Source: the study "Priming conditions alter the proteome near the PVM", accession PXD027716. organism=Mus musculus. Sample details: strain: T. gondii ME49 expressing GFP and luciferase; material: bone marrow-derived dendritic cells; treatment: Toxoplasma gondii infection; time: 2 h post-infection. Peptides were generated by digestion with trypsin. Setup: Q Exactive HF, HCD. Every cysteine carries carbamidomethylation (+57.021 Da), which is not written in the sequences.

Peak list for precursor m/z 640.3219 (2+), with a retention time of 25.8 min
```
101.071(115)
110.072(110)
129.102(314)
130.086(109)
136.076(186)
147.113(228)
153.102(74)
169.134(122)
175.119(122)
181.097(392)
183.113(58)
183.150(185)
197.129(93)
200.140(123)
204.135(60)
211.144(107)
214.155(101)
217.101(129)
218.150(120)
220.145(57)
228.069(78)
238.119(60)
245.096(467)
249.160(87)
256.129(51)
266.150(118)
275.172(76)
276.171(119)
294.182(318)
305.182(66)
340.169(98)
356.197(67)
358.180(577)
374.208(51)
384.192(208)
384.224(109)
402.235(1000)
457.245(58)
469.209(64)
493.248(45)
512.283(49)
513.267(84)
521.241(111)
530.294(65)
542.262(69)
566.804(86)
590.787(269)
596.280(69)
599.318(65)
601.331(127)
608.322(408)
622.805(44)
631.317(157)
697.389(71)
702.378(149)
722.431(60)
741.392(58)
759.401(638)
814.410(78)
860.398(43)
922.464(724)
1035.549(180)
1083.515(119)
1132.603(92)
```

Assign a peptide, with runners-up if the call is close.
M[+15.9949]PIYGTAQPSAK
ID confidence: confident, 99%

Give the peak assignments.
101.071 → immonium Q
129.102 → y1-H2O
130.086 → y1-NH3
136.076 → immonium Y
147.113 → y1
181.097 → b2-CH4SO
183.150 → PI-CO internal
200.140 → y2-H2O
211.144 → PI internal
217.101 → a2
218.150 → y2
238.119 → PSA-H2O internal
245.096 → b2
256.129 → PSA internal
294.182 → b3-CH4SO
305.182 → y3
340.169 → b3-H2O
358.180 → b3
374.208 → PIY internal
384.224 → y4-H2O
402.235 → y4
457.245 → b4-CH4SO
493.248 → a4
512.283 → y5-H2O
513.267 → y5-NH3
521.241 → b4
530.294 → y5
566.804 → y11++
601.331 → y6
608.322 → precursor-CH4SO++
631.317 → precursor-H2O++
702.378 → y7
741.392 → y8-H2O
759.401 → y8
814.410 → b8-CH4SO
860.398 → b8-H2O
922.464 → y9
1035.549 → y10
1132.603 → y11